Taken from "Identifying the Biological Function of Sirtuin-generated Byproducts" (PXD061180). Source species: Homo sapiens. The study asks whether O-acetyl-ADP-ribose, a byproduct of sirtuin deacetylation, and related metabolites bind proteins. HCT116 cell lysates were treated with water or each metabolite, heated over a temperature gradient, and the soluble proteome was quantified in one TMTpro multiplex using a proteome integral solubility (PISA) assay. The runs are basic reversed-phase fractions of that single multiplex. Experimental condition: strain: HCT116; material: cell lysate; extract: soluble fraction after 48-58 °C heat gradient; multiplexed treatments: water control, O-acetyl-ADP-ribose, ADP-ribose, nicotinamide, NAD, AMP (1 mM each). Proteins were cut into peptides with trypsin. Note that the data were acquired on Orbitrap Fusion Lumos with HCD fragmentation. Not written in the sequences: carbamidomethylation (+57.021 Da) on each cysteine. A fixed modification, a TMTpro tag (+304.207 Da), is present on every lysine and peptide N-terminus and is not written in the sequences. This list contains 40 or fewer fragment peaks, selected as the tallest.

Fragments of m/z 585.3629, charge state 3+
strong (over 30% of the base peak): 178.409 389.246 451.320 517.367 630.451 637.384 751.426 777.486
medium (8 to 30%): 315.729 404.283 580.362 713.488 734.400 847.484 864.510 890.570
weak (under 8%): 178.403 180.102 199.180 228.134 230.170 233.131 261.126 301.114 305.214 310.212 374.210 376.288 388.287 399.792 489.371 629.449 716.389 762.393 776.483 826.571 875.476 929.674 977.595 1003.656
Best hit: VIIM[Oxidation]ILNGEK (prob. 99%)
PTMs: oxidation on M4
Molecular formula: C67[13C]14H142N14[15N]4O21S
Monoisotopic mass: 1753.0669 Da
Mass error: -0.0 ppm
Bonds covered: 9 of 9
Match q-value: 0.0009
Protein match: Coatomer subunit beta (COPB1, P53618)
Protein positions: 45-54
Organism: Homo sapiens
Precursor neutral mass: 1753.067 Da
Order not shown by the fragments: none
Peak identities: 228.134 int. LN; 233.131 int. IM[Oxidation]-CO; 261.126 int. IM[Oxidation]; 301.114 int. NGE; 305.214 tag ion; 374.210 int. IIM[Oxidation]; 376.288 a1; 404.283 b1; 451.320 y1; 489.371 a2; 517.367 b2; 580.362 y2; 630.451 b3; 637.384 y3; 713.488 b4-CH4SO; 734.400 y4-NH3; 751.426 y4; 777.486 b4; 826.571 b5-CH4SO; 847.484 y5-NH3; 864.510 y5; 890.570 b5; 977.595 y6; 1003.656 b6